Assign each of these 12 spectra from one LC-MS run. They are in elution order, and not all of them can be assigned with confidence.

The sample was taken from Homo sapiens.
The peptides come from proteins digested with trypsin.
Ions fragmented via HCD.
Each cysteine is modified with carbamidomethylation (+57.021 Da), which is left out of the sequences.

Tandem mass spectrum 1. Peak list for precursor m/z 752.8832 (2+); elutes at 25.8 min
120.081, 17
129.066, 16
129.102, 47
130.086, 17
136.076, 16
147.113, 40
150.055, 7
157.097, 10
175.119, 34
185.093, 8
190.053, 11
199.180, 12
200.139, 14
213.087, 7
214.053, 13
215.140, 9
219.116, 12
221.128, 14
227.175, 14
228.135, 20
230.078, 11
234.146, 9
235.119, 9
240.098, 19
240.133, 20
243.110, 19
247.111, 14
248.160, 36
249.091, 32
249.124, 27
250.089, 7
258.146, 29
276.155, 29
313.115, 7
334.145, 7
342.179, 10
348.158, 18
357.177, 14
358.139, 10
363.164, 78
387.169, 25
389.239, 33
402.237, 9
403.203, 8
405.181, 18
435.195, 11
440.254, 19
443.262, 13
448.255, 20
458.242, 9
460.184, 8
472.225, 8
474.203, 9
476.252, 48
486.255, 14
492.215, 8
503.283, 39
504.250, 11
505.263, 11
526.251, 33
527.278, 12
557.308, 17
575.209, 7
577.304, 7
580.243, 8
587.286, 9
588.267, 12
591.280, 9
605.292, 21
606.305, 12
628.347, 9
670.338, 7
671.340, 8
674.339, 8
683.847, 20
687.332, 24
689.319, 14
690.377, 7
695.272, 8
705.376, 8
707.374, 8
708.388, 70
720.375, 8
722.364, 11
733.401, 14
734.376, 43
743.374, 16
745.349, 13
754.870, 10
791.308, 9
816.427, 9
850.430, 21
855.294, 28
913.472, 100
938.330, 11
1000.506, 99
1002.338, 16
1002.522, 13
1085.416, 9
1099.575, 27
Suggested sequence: GVTM[Oxidation]VSPSTAGGPAQK with an M+1 precursor
P(correct): 99%
Share of listed intensity explained: 34%; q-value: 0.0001; Source protein: E3 ubiquitin-protein ligase SH3RF1 (SH3RF1, Q7Z6J0); Taxon: Homo sapiens
Marked peaks:
147.113: y1
443.262: y4
557.308: y6
628.347: y7
816.427: y9
913.472: y10
1000.506: y11
1099.575: y12
674.339: y14²⁺
157.097: b2
258.146: b3
405.181: b4
504.250: b5
591.280: b6
130.086: y1-NH3
240.133: b3-H2O
387.169: b4-H2O
440.254: b5-CH4SO
129.102: a2
476.252: a5
720.375: p-CH4SO²⁺
743.374: p-H2O²⁺
334.145: int M[Oxidation]VS
348.158: int VTM[Oxidation]
357.177: int PSTA

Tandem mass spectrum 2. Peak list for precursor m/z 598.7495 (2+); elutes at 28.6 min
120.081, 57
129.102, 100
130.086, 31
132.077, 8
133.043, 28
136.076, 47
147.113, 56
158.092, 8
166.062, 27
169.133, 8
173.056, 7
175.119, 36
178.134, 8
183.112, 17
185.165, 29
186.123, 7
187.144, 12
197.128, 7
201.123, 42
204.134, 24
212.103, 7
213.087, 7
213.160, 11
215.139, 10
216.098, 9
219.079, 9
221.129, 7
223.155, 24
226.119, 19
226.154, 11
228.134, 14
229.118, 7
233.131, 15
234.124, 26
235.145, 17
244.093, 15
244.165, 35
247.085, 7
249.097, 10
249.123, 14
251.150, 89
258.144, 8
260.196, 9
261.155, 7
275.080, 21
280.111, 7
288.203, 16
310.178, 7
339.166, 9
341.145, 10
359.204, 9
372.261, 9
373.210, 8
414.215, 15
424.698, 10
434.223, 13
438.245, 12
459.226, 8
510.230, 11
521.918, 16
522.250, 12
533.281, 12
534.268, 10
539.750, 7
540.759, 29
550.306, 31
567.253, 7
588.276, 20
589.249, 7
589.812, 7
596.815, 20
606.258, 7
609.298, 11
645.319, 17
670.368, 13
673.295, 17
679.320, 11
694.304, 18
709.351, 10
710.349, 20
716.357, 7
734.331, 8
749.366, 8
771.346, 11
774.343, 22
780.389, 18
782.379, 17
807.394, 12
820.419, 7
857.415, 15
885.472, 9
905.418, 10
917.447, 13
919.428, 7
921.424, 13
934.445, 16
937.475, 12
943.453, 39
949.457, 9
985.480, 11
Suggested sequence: GGCFTYTM[Oxidation]SR with an M+1 precursor
P(correct): 85%
Other candidates: anything else (confidence 15%)
Share of listed intensity explained: 18%; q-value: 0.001; Source protein: Antigen peptide transporter 2 (TAP2, Q03519); Taxon: Homo sapiens
Marked peaks:
175.119: y1
510.230: y4
673.295: y5
774.343: y6
275.080: b3
158.092: y1-NH3
609.298: y5-CH4SO
710.349: y6-CH4SO
857.415: y7-CH4SO
247.085: a3
120.081: imm. F
133.043: imm. C(cam)
136.076: imm. Y

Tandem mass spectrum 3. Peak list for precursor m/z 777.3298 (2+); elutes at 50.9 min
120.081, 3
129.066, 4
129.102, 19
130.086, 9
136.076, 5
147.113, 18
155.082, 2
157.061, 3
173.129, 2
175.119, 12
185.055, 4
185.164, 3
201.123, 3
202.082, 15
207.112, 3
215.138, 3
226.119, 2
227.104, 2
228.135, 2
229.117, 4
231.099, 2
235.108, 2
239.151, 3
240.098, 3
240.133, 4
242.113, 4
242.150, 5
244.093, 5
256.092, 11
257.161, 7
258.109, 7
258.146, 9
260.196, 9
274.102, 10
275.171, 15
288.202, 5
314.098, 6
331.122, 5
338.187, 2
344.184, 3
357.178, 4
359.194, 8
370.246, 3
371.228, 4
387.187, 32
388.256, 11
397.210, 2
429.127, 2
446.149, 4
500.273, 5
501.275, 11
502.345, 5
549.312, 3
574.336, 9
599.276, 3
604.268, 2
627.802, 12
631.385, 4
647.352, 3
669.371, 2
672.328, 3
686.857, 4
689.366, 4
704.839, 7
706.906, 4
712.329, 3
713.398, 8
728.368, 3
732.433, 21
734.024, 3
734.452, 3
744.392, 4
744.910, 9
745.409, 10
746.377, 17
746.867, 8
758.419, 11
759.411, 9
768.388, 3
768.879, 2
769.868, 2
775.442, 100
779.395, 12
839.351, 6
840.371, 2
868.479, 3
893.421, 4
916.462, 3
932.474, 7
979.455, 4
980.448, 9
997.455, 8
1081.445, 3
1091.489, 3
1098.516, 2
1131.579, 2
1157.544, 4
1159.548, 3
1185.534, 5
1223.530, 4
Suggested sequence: SNEDQSM[Oxidation]GN[Deamidated]WQIK
P(correct): 98%
Precursor mass error: -0.9 ppm; Share of listed intensity explained: 23%; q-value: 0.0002; Source protein: Prelamin-A/C (LMNA, P02545); Taxon: Homo sapiens
Marked peaks:
147.113: y1
260.196: y2
388.256: y3
574.336: y4
689.366: y5
746.377: y6
893.421: y7
980.448: y8
1223.530: y10
202.082: b2
331.122: b3
446.149: b4
129.102: y1-H2O
130.086: y1-NH3
370.246: y3-H2O
371.228: y3-NH3
672.328: y5-NH3
1091.489: y9-NH3
185.055: b2-NH3
314.098: b3-NH3
429.127: b4-NH3

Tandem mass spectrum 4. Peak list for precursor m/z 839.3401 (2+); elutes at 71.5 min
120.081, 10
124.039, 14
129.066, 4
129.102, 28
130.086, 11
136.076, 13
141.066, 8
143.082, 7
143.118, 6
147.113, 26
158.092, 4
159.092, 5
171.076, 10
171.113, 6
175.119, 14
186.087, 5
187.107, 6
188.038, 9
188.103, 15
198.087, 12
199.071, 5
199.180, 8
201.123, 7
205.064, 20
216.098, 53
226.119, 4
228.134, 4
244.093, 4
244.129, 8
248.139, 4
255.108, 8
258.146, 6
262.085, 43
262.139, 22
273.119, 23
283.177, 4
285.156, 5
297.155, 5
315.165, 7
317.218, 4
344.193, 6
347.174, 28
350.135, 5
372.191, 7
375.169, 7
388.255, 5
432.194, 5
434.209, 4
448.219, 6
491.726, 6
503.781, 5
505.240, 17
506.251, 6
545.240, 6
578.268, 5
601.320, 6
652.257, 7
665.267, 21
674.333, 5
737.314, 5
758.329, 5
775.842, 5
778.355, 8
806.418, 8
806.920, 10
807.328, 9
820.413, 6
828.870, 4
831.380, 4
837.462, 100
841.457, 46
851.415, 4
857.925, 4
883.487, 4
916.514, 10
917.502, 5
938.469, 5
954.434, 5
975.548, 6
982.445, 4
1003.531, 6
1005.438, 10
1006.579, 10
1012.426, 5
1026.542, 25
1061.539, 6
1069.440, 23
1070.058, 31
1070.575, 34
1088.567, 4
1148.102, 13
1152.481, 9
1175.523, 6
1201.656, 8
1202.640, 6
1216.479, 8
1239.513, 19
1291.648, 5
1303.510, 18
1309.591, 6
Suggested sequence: GM[Oxidation]GLSM[Dioxidation]GSMICGWDK
P(correct): 65%
Other candidates: GM[Oxidation]GLSMGSM[Dioxidation]ICGWDK (confidence 20%)
The peaks do not settle the modification site.
Source protein: Proteasome subunit beta type-8 (PSMB8, P28062); Taxon: Homo sapiens
Marked peaks, assuming the first:
147.113: y1
262.139: y2
448.219: y3
505.240: y4
665.267: y5
778.355: y6
1216.479: y10
1303.510: y11
652.257: y11²⁺
737.314: y13²⁺
205.064: b2
262.085: b3
375.169: b4
129.102: y1-H2O
130.086: y1-NH3
244.129: y2-H2O
141.066: b2-CH4SO
198.087: b3-CH4SO
347.174: a4
258.146: int GLS
159.092: imm. W

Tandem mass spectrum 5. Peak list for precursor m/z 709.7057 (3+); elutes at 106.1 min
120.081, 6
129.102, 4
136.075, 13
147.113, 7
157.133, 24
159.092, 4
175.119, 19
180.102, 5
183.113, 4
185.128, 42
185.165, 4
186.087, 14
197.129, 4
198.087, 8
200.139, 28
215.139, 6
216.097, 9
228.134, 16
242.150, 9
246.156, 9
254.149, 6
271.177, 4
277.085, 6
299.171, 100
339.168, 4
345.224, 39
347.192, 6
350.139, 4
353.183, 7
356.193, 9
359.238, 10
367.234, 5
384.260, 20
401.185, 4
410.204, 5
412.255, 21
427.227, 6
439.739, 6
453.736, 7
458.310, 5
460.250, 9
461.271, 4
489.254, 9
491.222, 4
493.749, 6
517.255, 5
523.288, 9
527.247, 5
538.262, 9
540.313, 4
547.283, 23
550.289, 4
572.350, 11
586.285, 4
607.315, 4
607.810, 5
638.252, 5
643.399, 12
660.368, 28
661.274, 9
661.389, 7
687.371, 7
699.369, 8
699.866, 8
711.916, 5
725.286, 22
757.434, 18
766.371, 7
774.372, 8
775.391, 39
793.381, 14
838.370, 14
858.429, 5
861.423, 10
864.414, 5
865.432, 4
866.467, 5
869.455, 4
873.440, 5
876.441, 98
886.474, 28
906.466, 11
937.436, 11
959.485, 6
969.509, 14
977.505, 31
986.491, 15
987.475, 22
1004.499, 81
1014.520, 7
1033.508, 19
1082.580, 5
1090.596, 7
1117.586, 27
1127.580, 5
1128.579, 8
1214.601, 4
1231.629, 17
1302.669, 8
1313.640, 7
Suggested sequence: KNPRTPLSDLQGMNALNEK with an M+1 precursor
P(correct): 30%
Other candidates: KN[Deamidated]PRTPLSDLQGMNALNEK (confidence 15%); anything else (confidence 55%)
A deamidated peptide is hard to tell from a heavier isotope of the unmodified one.
Marked peaks, assuming the first:
147.113: y1
410.204: y7²⁺
876.441: y8
1004.499: y9
1117.586: y10
858.429: y8-H2O
986.491: y9-H2O
987.475: y9-NH3
493.749: y9-H2O²⁺
550.289: y10-H2O²⁺
1214.601: y11-H2O
607.810: y11-H2O²⁺

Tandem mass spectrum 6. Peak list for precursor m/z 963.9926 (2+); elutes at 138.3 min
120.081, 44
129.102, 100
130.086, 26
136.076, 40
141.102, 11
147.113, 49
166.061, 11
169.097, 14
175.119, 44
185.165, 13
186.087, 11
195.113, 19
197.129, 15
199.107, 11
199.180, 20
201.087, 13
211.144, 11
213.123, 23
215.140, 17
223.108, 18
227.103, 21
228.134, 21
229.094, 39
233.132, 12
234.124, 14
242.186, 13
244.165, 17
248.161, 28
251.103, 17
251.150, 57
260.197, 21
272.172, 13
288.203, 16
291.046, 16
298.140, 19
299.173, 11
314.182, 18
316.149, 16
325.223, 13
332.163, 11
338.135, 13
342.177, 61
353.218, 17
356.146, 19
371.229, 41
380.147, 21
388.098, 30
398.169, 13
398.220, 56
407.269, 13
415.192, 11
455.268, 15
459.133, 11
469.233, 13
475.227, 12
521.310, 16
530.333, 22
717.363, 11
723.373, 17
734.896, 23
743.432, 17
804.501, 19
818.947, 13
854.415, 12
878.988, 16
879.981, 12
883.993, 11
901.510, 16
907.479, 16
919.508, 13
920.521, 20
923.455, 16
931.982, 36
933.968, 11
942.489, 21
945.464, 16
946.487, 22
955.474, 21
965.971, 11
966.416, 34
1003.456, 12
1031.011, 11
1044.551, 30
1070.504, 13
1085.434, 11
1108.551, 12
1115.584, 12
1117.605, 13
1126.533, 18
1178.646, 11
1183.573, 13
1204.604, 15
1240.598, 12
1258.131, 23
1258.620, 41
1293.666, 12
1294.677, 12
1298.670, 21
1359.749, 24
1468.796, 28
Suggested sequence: [Carbamyl]-ANLLNNEAHAITM[Oxidation]QVTK
P(correct): 90%
Precursor mass error: +4.0 ppm; Share of listed intensity explained: 23%; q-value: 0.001; Source protein: ATP-dependent DNA helicase Q1 (RECQL, P46063); Taxon: Homo sapiens
Marked peaks:
147.113: y1
248.161: y2
723.373: y6
907.479: y8
1044.551: y9
1115.584: y10
229.094: b2
342.177: b3
455.268: b4
1204.604: b11
129.102: y1-H2O
130.086: y1-NH3
1294.677: y12-CH4SO
1003.456: b9-NH3
314.182: a3
955.474: p-NH3²⁺

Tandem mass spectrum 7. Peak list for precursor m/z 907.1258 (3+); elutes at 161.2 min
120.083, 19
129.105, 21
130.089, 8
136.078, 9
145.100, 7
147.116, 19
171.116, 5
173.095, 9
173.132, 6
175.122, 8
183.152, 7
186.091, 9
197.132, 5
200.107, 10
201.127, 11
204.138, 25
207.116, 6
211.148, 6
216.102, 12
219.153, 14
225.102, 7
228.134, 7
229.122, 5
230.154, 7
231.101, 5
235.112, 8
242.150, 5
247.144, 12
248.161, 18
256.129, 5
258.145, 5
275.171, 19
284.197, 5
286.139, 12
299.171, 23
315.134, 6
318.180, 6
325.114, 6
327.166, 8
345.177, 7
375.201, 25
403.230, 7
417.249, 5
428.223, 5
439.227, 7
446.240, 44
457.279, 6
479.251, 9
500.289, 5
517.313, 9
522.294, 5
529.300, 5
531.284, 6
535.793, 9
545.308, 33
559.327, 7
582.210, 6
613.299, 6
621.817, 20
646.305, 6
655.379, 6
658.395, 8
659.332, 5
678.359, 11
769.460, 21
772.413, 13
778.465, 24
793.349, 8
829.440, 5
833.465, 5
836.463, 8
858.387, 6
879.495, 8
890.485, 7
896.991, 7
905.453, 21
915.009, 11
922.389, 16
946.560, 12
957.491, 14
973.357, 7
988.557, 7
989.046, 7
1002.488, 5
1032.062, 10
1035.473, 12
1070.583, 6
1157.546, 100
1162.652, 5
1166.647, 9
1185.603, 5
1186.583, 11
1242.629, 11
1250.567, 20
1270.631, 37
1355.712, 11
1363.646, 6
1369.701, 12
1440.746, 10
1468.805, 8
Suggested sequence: no peptide assigned

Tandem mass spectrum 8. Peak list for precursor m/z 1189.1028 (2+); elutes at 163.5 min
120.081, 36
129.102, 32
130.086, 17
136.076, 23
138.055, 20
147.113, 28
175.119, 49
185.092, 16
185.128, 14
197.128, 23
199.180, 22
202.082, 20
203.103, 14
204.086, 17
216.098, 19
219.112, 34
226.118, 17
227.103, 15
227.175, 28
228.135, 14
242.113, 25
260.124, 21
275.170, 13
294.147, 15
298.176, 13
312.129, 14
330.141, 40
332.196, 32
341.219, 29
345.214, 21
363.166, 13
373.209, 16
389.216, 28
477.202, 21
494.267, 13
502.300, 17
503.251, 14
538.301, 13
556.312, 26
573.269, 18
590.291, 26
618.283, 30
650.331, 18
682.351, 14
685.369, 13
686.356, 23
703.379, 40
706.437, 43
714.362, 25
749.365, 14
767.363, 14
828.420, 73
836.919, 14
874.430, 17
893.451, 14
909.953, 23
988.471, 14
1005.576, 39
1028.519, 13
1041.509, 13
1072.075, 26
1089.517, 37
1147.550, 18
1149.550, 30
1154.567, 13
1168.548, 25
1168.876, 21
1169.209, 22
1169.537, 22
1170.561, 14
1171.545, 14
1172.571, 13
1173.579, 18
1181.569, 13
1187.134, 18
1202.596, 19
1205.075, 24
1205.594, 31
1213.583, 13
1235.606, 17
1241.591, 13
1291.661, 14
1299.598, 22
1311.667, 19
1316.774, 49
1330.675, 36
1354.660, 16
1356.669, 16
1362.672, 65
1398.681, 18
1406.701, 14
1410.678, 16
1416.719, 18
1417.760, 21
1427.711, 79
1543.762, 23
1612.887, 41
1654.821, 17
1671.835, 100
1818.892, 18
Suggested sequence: LINSQFPFPQITNNEELNQK with an M+3 precursor
P(correct): 99%
Share of listed intensity explained: 35%; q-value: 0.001; Source protein: Dystonin (DST, Q03001); Taxon: Homo sapiens
Marked peaks:
147.113: y1
275.170: y2
389.216: y3
502.300: y4
874.430: y7
988.471: y8
1089.517: y9
1202.596: y10
1330.675: y11
1427.711: y12
714.362: y12²⁺
1671.835: y14
1818.892: y15
909.953: y15²⁺
227.175: b2
341.219: b3
556.312: b5
703.379: b6
129.102: y1-H2O
130.086: y1-NH3
1410.678: y12-NH3
1654.821: y14-NH3
538.301: b5-H2O
685.369: b6-H2O
686.356: b6-NH3
199.180: a2
312.129: int NSQ-H2O
330.141: int NSQ
363.166: int SQF
120.081: imm. F

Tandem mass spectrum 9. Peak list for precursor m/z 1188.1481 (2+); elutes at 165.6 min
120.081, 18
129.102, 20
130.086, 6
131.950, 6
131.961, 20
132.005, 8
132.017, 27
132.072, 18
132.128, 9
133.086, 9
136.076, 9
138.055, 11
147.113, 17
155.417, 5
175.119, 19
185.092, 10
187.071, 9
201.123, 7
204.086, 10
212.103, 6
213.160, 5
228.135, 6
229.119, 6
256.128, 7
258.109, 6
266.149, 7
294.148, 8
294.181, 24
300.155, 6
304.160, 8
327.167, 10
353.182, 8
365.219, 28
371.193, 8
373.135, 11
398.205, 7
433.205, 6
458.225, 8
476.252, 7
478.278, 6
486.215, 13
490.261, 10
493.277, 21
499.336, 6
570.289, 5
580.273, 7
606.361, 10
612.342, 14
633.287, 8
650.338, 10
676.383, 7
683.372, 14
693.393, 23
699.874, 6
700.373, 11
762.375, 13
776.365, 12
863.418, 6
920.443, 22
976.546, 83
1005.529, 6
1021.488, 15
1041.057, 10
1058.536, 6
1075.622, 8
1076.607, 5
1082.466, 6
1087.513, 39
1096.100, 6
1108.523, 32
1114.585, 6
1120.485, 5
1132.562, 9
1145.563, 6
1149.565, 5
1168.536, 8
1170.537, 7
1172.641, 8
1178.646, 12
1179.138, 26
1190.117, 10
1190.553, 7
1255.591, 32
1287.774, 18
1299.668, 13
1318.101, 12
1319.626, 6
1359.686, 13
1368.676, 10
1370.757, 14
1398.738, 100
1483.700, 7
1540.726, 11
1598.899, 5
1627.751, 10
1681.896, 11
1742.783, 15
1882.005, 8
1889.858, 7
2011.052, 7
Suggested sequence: SPSSFNRPVDVLVPSVSLQAFK with an M+1 precursor
P(correct): 99%
Share of listed intensity explained: 46%; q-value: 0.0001; Source protein: Carboxypeptidase A4 (CPA4, Q9UI42); Taxon: Homo sapiens
Marked peaks:
147.113: y1
294.181: y2
365.219: y3
493.277: y4
606.361: y5
693.393: y6
976.546: y9
1075.622: y10
1287.774: y12
185.092: b2
776.365: b7
1087.513: b10
1299.668: b12
650.338: b12²⁺
1398.738: b13
699.874: b13²⁺
1681.896: b16
1882.005: b18
1005.529: b19²⁺
1041.057: b20²⁺
1114.585: b21²⁺
129.102: y1-H2O
130.086: y1-NH3
476.252: y4-NH3
1178.646: p-H2O²⁺
1179.138: p-NH3²⁺
201.123: int SL
213.160: int VL
371.193: int PSVS
120.081: imm. F
700.373: b13²⁺ 13C

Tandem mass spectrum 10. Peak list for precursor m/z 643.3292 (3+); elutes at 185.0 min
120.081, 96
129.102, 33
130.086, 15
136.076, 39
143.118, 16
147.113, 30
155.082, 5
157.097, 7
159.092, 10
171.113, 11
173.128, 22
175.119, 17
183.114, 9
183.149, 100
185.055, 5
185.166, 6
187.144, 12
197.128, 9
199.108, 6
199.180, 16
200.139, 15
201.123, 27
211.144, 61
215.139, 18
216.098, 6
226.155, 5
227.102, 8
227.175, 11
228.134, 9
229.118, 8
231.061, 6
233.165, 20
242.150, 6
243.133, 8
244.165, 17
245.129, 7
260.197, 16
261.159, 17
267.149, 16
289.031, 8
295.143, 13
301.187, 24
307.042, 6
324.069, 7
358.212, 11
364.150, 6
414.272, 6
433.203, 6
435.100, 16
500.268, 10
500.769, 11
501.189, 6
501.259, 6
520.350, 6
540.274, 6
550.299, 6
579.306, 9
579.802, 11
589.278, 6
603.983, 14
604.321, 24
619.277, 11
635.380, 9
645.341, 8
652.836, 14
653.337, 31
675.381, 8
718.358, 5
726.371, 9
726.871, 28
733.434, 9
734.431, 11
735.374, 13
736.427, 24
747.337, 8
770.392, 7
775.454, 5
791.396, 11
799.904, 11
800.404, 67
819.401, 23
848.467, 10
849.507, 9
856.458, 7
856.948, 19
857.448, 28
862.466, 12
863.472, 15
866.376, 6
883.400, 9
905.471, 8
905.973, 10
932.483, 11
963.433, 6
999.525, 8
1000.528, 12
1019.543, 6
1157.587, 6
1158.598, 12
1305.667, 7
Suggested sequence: VTIDPENNLISIWNN[Deamidated]GK
P(correct): 75%
Other candidates: VTIDPENNLISIWN[Deamidated]NGK (confidence 15%)
The peaks do not settle the modification site.
Source protein: DNA topoisomerase 2-alpha (TOP2A, P11388); Taxon: Homo sapiens
Marked peaks, assuming the first:
147.113: y1
433.203: y4
619.277: y5
819.401: y7
932.483: y8
201.123: b2
129.102: y1-H2O
130.086: y1-NH3
183.114: b2-H2O
173.128: a2
159.092: imm. W

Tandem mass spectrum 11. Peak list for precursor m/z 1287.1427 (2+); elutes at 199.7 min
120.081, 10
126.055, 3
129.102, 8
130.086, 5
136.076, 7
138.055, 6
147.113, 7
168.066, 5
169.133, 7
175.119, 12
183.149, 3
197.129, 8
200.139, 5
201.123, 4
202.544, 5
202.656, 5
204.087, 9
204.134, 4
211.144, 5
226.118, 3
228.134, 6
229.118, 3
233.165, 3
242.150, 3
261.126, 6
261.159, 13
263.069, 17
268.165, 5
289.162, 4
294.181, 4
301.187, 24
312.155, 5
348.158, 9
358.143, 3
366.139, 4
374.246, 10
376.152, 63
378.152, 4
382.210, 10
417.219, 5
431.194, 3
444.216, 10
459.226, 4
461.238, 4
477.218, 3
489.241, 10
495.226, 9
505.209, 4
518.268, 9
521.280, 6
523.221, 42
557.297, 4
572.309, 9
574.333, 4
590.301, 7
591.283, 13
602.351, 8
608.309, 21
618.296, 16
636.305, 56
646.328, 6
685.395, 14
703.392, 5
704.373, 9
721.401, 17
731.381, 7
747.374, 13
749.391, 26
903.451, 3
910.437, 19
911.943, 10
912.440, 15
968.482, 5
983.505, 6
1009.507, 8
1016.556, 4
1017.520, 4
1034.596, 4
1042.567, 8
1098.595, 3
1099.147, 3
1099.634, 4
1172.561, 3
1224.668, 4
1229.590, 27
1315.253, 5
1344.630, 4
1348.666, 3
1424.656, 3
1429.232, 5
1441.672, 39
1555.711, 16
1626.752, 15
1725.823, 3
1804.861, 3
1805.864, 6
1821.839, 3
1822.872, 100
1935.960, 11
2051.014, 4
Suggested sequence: M[Oxidation]DIFLLPVANPDGYVYTQTQNR with an M+2 precursor
P(correct): 99%
Share of listed intensity explained: 73%; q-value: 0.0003; Source protein: Carboxypeptidase A4 (CPA4, Q9UI42); Taxon: Homo sapiens
Marked peaks:
175.119: y1
289.162: y2
417.219: y3
518.268: y4
646.328: y5
747.374: y6
910.437: y7
1009.507: y8
1172.561: y9
1229.590: y10
1344.630: y11
1441.672: y12
1555.711: y13
1626.752: y14
1725.823: y15
1822.872: y16
911.943: y16²⁺
1935.960: y17
968.482: y17²⁺
263.069: b2
376.152: b3
523.221: b4
636.305: b5
749.391: b6
1016.556: b9
1424.656: y12-NH3
1804.861: y16-H2O
312.155: b3-CH4SO
358.143: b3-H2O
459.226: b4-CH4SO
505.209: b4-H2O
572.309: b5-CH4SO
618.296: b5-H2O
685.395: b6-CH4SO
731.381: b6-H2O
348.158: a3
495.226: a4
608.309: a5
169.133: int PV-CO
183.149: int LP-CO
197.129: int PV
201.123: int DI-CO
211.144: int LP
229.118: int DI
233.165: int IF-CO
261.159: int IF
268.165: int PVA
374.246: int IFL
382.210: int PVAN
120.081: imm. F
136.076: imm. Y
912.440: y16²⁺ 13C
1805.864: y16-H2O 13C

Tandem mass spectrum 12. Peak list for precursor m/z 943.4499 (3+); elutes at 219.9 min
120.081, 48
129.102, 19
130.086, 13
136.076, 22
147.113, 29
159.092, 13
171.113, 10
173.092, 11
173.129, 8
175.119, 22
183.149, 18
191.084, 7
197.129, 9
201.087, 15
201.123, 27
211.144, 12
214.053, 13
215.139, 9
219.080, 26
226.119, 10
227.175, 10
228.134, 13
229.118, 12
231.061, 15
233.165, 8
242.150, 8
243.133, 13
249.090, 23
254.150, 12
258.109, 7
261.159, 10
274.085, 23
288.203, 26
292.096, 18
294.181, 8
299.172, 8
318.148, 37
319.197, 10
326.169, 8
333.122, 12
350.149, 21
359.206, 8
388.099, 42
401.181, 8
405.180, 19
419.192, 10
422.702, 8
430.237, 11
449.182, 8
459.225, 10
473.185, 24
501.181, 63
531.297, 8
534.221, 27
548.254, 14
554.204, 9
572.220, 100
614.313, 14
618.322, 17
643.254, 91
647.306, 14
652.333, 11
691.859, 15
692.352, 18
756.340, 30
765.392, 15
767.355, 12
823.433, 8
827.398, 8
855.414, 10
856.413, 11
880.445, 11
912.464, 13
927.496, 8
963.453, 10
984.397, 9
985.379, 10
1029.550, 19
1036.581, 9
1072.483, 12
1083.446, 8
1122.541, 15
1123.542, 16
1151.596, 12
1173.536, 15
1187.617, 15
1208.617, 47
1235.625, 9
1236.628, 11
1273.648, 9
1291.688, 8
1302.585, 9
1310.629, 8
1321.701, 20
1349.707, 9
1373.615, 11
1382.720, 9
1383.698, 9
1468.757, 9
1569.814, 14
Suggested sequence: TM[Oxidation]PIGPDVSLENLAAETCFFSGADLR with an M+1 precursor
P(correct): 95%
Share of listed intensity explained: 17%; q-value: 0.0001; Source protein: ATPase family gene 2 protein homolog B (AFG2B, Q9BVQ7); Taxon: Homo sapiens
Marked peaks:
175.119: y1
288.203: y2
531.297: y5
618.322: y6
765.392: y7
912.464: y8
1072.483: y9
1173.536: y10
1302.585: y11
1373.615: y12
249.090: b2
459.225: b4
827.398: b8
1383.698: b13
318.148: a3
120.081: imm. F